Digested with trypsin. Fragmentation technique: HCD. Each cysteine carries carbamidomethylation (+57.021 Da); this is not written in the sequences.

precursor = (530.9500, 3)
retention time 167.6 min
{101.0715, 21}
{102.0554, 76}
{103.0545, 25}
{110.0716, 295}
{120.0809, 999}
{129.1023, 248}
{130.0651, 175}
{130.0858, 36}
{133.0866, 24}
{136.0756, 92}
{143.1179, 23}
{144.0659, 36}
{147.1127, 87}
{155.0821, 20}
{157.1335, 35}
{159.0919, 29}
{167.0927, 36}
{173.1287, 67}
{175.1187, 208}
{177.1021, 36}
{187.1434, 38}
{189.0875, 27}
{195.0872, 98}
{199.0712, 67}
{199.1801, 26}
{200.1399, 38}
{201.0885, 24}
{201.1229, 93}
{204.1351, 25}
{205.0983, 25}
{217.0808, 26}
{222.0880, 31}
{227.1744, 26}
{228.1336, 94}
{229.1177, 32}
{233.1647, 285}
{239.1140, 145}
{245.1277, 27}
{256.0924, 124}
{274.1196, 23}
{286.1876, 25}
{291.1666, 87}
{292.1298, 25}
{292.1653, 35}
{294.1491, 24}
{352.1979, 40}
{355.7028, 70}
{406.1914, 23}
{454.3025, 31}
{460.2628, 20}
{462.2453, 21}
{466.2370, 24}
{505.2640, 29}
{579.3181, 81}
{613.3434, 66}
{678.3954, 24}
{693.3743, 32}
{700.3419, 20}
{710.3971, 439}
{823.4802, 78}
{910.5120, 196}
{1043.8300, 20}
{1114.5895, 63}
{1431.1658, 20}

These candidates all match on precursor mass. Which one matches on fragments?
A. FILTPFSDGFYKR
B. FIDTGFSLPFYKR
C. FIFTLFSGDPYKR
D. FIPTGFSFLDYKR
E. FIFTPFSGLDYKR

Select B (FIDTGFSLPFYKR). For the b and y ions, the match counts are 2 for A, 6 for B, 1 for C, 1 for D and 1 for E.

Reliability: 99%
Matched peaks: F immonium at 120.08; Y immonium at 136.08; int SL-CO at 173.13; y1 at 175.12; int GF-CO at 177.10; int DT-CO at 189.09; int DT-H2O at 199.07; int SL at 201.12; int GF at 205.10; int DT at 217.08; int ID at 229.12; a2 at 233.16; int PF at 245.13; int GFS-H2O at 274.12; y2-NH3 at 286.19; int GFS at 292.13; int YK at 292.17; y5^2 at 355.70; y4 at 613.34; y5-NH3 at 693.37; b12-NH3^2 at 700.34; y5 at 710.40; y6 at 823.48; y7 at 910.51